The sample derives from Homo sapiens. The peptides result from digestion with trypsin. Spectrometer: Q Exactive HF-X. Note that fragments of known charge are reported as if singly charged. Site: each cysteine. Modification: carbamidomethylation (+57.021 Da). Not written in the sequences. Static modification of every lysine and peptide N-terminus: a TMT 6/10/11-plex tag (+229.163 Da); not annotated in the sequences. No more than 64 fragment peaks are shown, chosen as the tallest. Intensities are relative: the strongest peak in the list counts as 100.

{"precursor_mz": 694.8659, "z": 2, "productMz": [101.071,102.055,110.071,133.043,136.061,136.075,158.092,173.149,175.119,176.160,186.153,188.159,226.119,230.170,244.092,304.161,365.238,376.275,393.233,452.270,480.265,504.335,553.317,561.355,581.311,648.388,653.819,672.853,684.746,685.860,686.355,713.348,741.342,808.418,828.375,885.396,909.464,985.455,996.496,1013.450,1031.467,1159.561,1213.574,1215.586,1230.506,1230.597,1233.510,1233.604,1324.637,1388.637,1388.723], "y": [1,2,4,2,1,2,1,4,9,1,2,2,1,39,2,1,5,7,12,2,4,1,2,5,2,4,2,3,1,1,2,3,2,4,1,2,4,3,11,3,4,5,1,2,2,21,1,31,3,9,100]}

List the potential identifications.
* YSTCSGQK 99%

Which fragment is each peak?
imm(Q) 101.071 | imm(C(cam)) 133.043 | imm(Y) 136.075 | tag ion 230.170 | a1 365.238 | y1 376.275 | b1 393.233 | a2 452.270 | b2 480.265 | y2 504.335 | a3 553.317 | y3 561.355 | b3 581.311 | y4 648.388 | precursor-H2O++ 685.860 | precursor-NH3++ 686.355 | a4 713.348 | b4 741.342 | y5 808.418 | b5 828.375 | b6 885.396 | y6 909.464 | a7 985.455 | y7 996.496 | b7 1013.450 | precursor 1388.723

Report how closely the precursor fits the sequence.
The deviation from the calculated m/z of 694.8658 is +0.1 ppm.

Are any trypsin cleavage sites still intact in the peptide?
Missed cleavages: none.

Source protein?
Plakophilin-1 (PKP1, Q13835), residues 187 to 194.